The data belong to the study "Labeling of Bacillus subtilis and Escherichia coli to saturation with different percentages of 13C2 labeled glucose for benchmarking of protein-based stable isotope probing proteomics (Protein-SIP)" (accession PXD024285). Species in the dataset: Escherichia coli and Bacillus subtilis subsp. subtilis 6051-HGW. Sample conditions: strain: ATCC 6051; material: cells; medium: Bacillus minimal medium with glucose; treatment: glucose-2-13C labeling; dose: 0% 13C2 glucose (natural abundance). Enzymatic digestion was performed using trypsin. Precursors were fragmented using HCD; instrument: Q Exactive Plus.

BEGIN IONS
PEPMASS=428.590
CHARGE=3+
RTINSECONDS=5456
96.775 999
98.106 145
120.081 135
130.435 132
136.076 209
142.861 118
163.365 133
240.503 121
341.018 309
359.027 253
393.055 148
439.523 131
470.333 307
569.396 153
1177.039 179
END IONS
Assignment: NTLDISAVPILK (confidence 0.60)
Neutral mass: 1282.748 Da
Annotation: y4+ at 470.33, y5+ at 569.40